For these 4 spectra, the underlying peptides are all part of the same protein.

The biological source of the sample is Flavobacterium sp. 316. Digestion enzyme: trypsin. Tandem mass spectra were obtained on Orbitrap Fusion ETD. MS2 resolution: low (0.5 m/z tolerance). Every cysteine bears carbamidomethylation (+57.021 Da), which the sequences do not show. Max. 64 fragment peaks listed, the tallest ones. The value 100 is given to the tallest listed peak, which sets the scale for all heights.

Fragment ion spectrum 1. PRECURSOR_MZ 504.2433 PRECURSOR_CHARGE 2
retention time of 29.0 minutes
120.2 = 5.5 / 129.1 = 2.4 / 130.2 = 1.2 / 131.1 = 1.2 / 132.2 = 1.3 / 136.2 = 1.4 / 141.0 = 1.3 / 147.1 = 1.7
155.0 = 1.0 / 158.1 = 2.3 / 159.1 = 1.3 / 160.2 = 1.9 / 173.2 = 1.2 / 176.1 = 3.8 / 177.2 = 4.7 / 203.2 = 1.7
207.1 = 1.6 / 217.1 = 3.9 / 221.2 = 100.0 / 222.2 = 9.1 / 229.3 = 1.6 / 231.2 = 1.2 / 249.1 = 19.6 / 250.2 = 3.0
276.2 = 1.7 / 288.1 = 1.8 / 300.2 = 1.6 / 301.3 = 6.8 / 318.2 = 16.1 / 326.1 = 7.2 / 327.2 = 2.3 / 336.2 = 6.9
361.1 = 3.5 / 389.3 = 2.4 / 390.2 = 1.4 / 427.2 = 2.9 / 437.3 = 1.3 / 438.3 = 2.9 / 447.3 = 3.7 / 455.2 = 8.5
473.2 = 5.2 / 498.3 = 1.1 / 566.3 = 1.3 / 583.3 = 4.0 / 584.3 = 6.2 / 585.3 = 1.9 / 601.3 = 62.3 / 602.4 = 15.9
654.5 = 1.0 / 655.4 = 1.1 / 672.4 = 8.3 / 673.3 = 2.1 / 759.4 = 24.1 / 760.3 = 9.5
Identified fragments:
120.2  imm(F)
129.1  y1-H2O
221.2  a2
249.1  b2
301.3  y6²⁺
318.2  b3-H2O
336.2  b3
389.3  b4-H2O
447.3  y4
583.3  y6-H2O
584.3  y6-NH3
585.3  y6-NH3+i
601.3  y6
602.4  y6+i
672.4  y7
673.3  y7+i
759.4  y8
760.3  y8+i
Proposed sequence: TFSAPGGNEK [99%]

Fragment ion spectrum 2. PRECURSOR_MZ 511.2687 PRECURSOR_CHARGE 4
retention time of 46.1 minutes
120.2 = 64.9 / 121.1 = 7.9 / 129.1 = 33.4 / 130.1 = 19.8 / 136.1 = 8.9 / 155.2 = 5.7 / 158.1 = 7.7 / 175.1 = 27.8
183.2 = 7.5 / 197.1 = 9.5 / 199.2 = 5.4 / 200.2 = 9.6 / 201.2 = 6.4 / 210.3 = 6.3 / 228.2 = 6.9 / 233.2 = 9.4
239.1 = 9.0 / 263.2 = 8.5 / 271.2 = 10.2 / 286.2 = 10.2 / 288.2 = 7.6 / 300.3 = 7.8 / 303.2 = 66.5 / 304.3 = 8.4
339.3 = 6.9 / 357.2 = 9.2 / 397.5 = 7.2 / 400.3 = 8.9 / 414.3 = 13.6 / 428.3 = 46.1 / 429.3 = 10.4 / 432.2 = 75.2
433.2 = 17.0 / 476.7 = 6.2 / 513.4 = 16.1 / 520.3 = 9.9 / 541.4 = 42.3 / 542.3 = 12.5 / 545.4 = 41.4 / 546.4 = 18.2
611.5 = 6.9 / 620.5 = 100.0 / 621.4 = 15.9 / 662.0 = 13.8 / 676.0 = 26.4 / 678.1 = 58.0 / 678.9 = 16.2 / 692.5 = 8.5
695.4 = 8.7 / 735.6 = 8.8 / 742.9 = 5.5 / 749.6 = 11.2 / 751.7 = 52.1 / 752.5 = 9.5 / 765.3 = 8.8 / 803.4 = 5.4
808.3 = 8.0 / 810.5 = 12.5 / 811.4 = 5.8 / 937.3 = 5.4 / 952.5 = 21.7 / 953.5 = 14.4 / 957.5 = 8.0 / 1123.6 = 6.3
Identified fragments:
120.2  imm(F)
136.1  imm(Y)
158.1  y1-NH3
175.1  y1
200.2  a2
210.3  b2-H2O
228.2  b2
271.2  b5²⁺
286.2  y2-NH3
303.2  y2
339.3  b3-H2O
357.2  b3
414.3  y3-H2O or y9³⁺
428.3  b4
429.3  b4+i
432.2  y3
433.2  y3+i
476.7  y7²⁺
513.4  a5
541.4  b5
542.3  b5+i
545.4  y4
546.4  y4+i
611.5  y9-H2O²⁺
620.5  y9²⁺
676.0  b11²⁺
678.1  y10²⁺
692.5  y5
749.6  b12²⁺
751.7  y11²⁺
803.4  b7
952.5  y7
953.5  y7+i
957.5  y15²⁺
Proposed sequence: KVEAIFDMRPYFIEQR [99%]

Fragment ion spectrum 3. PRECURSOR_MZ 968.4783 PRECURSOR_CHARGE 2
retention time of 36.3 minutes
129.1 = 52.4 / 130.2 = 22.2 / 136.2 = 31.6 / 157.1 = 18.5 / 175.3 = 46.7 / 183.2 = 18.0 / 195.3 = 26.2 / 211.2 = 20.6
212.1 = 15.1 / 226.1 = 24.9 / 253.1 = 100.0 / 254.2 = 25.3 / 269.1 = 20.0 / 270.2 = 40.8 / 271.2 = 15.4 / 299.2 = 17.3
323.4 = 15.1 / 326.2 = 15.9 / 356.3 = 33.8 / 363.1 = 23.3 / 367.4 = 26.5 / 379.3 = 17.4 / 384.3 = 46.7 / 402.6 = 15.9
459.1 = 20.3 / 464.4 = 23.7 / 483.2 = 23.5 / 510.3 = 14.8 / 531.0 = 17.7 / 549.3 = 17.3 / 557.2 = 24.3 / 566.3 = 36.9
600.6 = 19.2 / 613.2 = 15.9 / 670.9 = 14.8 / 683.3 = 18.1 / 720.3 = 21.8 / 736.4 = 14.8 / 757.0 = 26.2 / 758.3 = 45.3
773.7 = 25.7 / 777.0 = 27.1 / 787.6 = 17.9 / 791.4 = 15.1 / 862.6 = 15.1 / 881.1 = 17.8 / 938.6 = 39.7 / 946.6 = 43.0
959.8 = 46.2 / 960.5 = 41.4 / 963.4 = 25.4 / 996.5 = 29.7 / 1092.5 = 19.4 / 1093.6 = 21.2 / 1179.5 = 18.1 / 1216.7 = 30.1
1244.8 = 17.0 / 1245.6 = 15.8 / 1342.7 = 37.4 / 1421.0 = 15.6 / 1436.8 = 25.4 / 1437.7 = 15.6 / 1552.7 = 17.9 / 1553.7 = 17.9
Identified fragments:
136.2  imm(Y)
157.1  y1-H2O
175.3  y1
253.1  b2-NH3
270.2  b2
356.3  a3
363.1  y3
367.4  b3-NH3
384.3  b3
464.4  b4-NH3
483.2  y4-NH3
557.2  y5
720.3  y6
777.0  y14²⁺
787.6  b14²⁺
791.4  y7
862.6  y8
959.8  precursor-H2O²⁺
963.4  y9
1092.5  y10
1179.5  y11
1216.7  b11
1342.7  y12
1436.8  b13
1437.7  b13+i
1552.7  y14
1553.7  y14+i
Proposed sequence: LRNPIYSETAAYGHMGR [99%]

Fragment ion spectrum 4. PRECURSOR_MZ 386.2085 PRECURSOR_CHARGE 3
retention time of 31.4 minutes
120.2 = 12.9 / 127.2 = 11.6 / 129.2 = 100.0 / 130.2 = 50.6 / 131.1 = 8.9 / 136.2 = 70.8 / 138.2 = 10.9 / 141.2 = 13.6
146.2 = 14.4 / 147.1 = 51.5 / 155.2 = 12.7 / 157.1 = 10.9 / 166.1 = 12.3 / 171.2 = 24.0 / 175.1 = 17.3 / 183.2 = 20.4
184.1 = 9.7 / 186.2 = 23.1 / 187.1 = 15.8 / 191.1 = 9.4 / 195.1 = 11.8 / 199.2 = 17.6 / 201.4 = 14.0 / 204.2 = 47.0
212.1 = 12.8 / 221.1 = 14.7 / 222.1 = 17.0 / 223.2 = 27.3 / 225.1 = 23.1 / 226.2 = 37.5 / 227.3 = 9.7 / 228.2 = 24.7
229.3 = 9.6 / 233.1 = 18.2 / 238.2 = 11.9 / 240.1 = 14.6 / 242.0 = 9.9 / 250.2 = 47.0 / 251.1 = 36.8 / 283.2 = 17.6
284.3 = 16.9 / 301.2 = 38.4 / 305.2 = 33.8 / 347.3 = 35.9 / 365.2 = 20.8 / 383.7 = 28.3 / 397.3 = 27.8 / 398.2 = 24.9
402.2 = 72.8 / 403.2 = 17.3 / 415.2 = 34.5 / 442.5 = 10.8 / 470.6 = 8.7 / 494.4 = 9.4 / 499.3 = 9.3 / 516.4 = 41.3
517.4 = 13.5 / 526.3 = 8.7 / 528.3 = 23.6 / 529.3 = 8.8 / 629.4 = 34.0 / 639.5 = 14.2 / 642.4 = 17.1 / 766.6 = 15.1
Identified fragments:
129.2  y1-H2O
136.2  imm(Y)
147.1  y1
186.2  y2-H2O
204.2  y2
228.2  b2
305.2  y3
383.7  y7²⁺
402.2  y4
403.2  y4+i
516.4  y5
517.4  y5+i
528.3  b4
529.3  b4+i
629.4  y6
766.6  y7
Proposed sequence: INYHINPTGK [99%]

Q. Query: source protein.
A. S-adenosylmethionine synthase (metK, A0AAC9GIJ6, Flavobacterium anhuiense).

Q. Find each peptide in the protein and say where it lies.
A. INYHINPTGK (231-240), KVEAIFDMRPYFIEQR (341-356), LRNPIYSETAAYGHMGR (359-375), TFSAPGGNEK (383-392).

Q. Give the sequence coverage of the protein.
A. Coverage 13% (53/416 residues).